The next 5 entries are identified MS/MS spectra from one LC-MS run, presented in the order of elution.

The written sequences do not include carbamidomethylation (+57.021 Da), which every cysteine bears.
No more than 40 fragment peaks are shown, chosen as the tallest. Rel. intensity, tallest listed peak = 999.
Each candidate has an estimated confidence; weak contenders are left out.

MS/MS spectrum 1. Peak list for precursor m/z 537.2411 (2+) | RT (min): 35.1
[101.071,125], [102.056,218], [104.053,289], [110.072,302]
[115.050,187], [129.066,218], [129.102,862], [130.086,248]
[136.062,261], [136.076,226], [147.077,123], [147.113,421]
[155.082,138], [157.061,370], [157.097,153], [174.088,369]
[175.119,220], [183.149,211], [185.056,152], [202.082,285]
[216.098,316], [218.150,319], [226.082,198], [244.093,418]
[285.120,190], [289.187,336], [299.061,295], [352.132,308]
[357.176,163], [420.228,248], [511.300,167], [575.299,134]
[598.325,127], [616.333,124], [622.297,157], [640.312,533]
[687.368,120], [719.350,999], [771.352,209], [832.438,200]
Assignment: NSTMGYMAAK
How sure: secure
Could also be: nothing close
Mods: none | Share of listed intensity explained: 46% | Bonds covered: 7 of 9 | Precursor neutral mass: 1072.468 Da
Interpreted peaks:
147.113,y1
218.150,y2
289.187,y3
420.228,y4
640.312,y6
771.352,y7
202.082,b2
129.102,y1-18
130.086,y1-17
185.056,b2-17
285.120,b3-18
174.088,a2
352.132,internal MGY
104.053,imm. M
136.076,imm. Y

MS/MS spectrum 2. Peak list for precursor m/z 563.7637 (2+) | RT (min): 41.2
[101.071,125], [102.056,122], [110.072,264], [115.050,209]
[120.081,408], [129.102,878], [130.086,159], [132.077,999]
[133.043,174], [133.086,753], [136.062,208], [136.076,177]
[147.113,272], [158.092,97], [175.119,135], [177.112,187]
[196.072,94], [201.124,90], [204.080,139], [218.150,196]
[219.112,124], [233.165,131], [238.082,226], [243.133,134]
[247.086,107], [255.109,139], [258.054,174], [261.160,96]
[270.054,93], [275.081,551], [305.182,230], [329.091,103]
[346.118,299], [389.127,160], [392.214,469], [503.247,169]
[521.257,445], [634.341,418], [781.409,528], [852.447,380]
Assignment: NCAFLESSAK
How sure: secure
Could also be: nothing close
Mods: only the fixed ones | Share of listed intensity explained: 62% | Bonds covered: 8 of 9 | Precursor neutral mass: 1125.513 Da
Interpreted peaks:
147.113,y1
218.150,y2
305.182,y3
392.214,y4
521.257,y5
634.341,y6
781.409,y7
852.447,y8
275.081,b2
346.118,b3
129.102,y1-18
130.086,y1-17
201.124,y2-17
503.247,y5-18
258.054,b2-17
329.091,b3-17
247.086,a2
219.112,internal AF
233.165,internal FL-28
243.133,internal LE
261.160,internal FL
102.056,imm. E
120.081,imm. F
133.043,imm. C(cam)

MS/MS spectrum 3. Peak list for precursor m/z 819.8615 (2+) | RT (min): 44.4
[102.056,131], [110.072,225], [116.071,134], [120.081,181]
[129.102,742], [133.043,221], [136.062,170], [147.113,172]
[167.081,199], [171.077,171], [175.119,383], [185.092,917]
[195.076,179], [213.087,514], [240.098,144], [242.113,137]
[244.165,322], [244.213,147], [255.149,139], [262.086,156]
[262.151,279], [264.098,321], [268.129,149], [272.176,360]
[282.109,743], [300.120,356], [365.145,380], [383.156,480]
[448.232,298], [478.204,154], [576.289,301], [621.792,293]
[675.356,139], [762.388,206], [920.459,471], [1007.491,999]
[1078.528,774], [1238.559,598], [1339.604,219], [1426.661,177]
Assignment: DPSTCASTGSVQWSR
How sure: secure
Could also be: nothing close
Mods: only the fixed ones | Share of listed intensity explained: 63% | Bonds covered: 12 of 14 | Precursor neutral mass: 1637.708 Da
Interpreted peaks:
175.119,y1
262.151,y2
448.232,y3
576.289,y4
675.356,y5
762.388,y6
920.459,y8
1007.491,y9
1078.528,y10
1238.559,y11
1339.604,y12
213.087,b2
300.120,b3
195.076,b2-18
282.109,b3-18
383.156,b4-18
185.092,a2
262.086,internal TC
133.043,imm. C(cam)

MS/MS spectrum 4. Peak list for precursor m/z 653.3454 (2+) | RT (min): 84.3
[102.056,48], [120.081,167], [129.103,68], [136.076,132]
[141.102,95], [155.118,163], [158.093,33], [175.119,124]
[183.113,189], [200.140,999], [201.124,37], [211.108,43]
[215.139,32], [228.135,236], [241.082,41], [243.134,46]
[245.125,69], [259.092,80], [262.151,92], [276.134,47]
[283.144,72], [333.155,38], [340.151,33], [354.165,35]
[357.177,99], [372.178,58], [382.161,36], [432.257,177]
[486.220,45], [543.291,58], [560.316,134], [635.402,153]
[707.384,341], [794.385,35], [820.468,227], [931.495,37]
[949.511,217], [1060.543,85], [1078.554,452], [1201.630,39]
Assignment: NIEELFQGISR
How sure: secure
Could also be: nothing close
Mods: none | Share of listed intensity explained: 85% | Bonds covered: 8 of 10 | Precursor neutral mass: 1304.676 Da
Interpreted peaks:
175.119,y1
262.151,y2
432.257,y4
560.316,y5
707.384,y6
820.468,y7
949.511,y8
1078.554,y9
228.135,b2
357.177,b3
486.220,b4
158.093,y1-17
245.125,y2-17
543.291,y5-17
931.495,y8-18
1060.543,y9-18
211.108,b2-17
340.151,b3-17
200.140,a2
183.113,internal IS-18
201.124,internal IS
215.139,internal IE-28
241.082,internal EE-18
243.134,internal IE
259.092,internal EE
276.134,internal FQ
333.155,internal FQG
354.165,internal IEE-18
372.178,internal IEE
102.056,imm. E
120.081,imm. F

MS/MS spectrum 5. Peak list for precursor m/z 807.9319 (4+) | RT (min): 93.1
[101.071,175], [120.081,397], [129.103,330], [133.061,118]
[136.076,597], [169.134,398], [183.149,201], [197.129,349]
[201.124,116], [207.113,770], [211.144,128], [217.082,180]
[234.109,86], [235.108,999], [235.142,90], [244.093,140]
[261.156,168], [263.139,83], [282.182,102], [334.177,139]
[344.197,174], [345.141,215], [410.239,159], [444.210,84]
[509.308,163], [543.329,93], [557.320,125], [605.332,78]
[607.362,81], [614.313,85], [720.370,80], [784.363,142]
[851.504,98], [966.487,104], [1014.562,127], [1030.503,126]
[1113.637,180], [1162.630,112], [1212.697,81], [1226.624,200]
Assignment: AYVPIAQVKDVYVVTDQIPVFVTM[Oxidation]FQKN
How sure: probable
Could also be: nothing close
Mods: oxidation on M24 | Share of listed intensity explained: 82% | Bonds covered: 7 of 27 | Precursor neutral mass: 3227.698 Da
Interpreted peaks:
133.061,y1
261.156,y2
784.363,y6
1030.503,y8
1226.624,y10
235.108,b2
334.177,b3
720.370,y6-64
1162.630,y10-64
207.113,a2
169.134,internal VP-28
183.149,internal PI-28
197.129,internal VP
201.124,internal VT
211.144,internal PI
217.082,internal TD
235.142,internal YV-28
244.093,internal DQ
263.139,internal YV
282.182,internal PIA
344.197,internal PVF
345.141,internal TDQ
410.239,internal PIAQ
444.210,internal VTDQ
509.308,internal PIAQV
101.071,imm. Q
120.081,imm. F
136.076,imm. Y

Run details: Sample from Homo sapiens. The study characterises protein phosphorylation changes in human primary macrophages infected with influenza A virus (H3N2 Udorn) for 6 hours, compared with uninfected cells. Digested lysates were fractionated by strong cation exchange, and the fractions were phosphopeptide-enriched and analysed by LC-MS/MS. HEPES/NP-40 lysis, reduction, alkylation, in-solution trypsin digestion, C18 desalting, SCX fractionation, Fe-IMAC phosphopeptide enrichment; EASY-nLC C18 nano-LC on a Q Exactive, positive-mode DDA top-10 HCD, 110 min gradient. Sample conditions: material: primary macrophages; treatment: uninfected; time: 6 h; extract: phosphopeptide enrichment (iron affinity); method: Q Exactive positive DDA top10 HCD, 110 min gradient. For these spectra the fragmentation method was HCD.